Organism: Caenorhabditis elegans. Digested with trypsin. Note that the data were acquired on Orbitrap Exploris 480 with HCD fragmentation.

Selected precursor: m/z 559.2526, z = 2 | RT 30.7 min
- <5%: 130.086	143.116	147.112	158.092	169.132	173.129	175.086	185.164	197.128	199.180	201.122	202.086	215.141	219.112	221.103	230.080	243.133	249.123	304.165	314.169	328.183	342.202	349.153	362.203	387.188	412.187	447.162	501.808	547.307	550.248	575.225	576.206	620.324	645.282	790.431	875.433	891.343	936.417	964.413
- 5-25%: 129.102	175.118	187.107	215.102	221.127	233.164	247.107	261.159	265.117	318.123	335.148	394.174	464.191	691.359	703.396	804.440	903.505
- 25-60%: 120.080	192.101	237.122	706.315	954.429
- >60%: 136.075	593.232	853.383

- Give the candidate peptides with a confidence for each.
  YTFIEEC(cam)R
Match probability: 99%

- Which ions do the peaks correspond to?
  immonium F = 120.080 | immonium Y = 136.075 | y1-NH3+ = 158.092 | y1+ = 175.118 | int. TF-CO = 221.127 | int. FI-CO = 233.164 | a2+ = 237.122 | int. IE = 243.133 | b2-H2O+ = 247.107 | int. TF = 249.123 | int. FI = 261.159 | b2+ = 265.117 | y2-NH3+ = 318.123 | y2+ = 335.148 | int. TFI = 362.203 | b3-H2O+ = 394.174 | b3+ = 412.187 | y3-NH3+ = 447.162 | y3+ = 464.191 | prec-H2O++ = 550.248 | y4-H2O+ = 575.225 | y4-NH3+ = 576.206 | y4+ = 593.232 | y5+ = 706.315 | y6+ = 853.383 | y7-H2O+ = 936.417 | y7+ = 954.429

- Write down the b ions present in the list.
  b2 and b3.

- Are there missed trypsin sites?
  It has none.

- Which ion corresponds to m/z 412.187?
  The ion at m/z 412.187 is b3+, corresponding to the first 3 residues (YTF), charge 1+.